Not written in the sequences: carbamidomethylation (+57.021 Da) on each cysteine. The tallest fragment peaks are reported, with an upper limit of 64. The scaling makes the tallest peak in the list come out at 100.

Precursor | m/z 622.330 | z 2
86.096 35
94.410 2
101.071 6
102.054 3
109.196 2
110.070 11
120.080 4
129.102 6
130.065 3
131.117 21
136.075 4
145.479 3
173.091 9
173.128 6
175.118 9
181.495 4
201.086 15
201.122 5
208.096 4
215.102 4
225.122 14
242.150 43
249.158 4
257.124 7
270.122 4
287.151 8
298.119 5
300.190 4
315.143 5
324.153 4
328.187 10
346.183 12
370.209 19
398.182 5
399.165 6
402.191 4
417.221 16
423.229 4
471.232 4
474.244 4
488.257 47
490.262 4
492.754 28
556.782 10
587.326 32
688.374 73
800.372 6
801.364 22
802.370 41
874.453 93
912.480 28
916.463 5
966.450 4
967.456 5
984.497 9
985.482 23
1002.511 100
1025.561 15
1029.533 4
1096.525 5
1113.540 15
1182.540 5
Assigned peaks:
mz,ion
175.118,y1
346.183,y3
417.221,y4
488.257,y5
587.326,y6
688.374,y7
874.453,y8
1002.511,y9
242.150,b2
370.209,b3
471.232,y5-NH3
984.497,y9-H2O
985.482,y9-NH3
492.754,y9-H2O++
1113.540,y10-NH3
556.782,y10-H2O++
225.122,b2-NH3
173.128,internal TV-CO
201.122,internal TV
257.124,internal QQ
287.151,internal QW-CO
315.143,internal QW
86.096,L/I immonium
101.071,Q immonium
Candidate: LQQWTVAAGNR [99%]
Elemental formula: C54H86N18O16; Calculated monoisotopic mass: 1242.6469 Da; Intensity explained: 68%; Taxon: Toxoplasma gondii; Measured neutral mass: 1242.645 Da

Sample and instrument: Species of origin: Toxoplasma gondii ME49. Bead-bound proteins boiled in reducing buffer, partly separated on 12% Bis-Tris gel, Coomassie-stained, excised, reduced, alkylated, trypsin-digested in gel; 2 h C18 nanoLC on Orbitrap Eclipse, data-dependent HCD MS2. The sample: strain: ME49; extract: in-gel tryptic digest. The protease used was trypsin. The mass spectrometer was Orbitrap Eclipse.